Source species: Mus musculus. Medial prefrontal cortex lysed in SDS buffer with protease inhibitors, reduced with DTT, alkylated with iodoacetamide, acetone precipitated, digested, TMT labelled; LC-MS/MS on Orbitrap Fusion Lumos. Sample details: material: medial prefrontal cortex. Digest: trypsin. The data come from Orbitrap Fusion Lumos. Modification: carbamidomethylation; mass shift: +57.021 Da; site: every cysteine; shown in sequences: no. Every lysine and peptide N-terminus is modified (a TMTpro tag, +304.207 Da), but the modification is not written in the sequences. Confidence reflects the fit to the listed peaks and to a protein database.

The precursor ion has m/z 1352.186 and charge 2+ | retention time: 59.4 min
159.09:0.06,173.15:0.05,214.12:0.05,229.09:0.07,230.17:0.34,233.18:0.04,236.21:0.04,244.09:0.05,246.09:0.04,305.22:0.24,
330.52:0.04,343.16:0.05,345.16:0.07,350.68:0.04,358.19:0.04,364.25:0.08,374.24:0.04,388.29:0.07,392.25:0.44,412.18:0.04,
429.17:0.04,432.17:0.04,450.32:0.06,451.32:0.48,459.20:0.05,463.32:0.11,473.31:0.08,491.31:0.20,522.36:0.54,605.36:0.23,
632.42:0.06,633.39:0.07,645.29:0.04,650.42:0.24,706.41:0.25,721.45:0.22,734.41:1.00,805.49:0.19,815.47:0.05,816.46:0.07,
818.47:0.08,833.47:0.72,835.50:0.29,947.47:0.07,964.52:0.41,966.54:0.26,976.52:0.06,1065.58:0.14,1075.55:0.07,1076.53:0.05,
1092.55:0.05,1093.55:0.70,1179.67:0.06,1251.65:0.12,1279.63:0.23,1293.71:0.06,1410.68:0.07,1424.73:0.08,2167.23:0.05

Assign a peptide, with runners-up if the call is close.
SVNEVMEWMNNVMNAQAK
Confidence: near certain
Other contenders: none close

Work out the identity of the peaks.
| m/z | ion |
|---|---|
| 159.09 | imm W |
| 214.12 | int VN |
| 229.09 | int NN |
| 244.09 | int NE |
| 246.09 | int MN |
| 305.22 | intact tag |
| 364.25 | a1 |
| 392.25 | b1 |
| 432.17 | int WMN |
| 451.32 | y1 |
| 459.20 | int MNNV |
| 463.32 | a2 |
| 473.31 | b2-H2O |
| 491.31 | b2 |
| 522.36 | y2 |
| 605.36 | b3 |
| 633.39 | y3-NH3 |
| 650.42 | y3 |
| 706.41 | a4 |
| 721.45 | y4 |
| 734.41 | b4 |
| 815.47 | b5-H2O |
| 818.47 | y5-NH3 |
| 833.47 | b5 |
| 835.50 | y5 |
| 964.52 | b6 |
| 966.54 | y6 |
| 1075.55 | b7-H2O |
| 1076.53 | b7-NH3 |
| 1093.55 | b7 |
| 1251.65 | a8 |
| 1279.63 | b8 |
| 1410.68 | b9 |
| 1424.73 | y10 |

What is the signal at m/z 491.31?
m/z 491.31 is b2: the first 2 residues (SV), charge 1+.

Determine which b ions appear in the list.
b1, b2, b3, b4, b5, b6, b7, b8 and b9.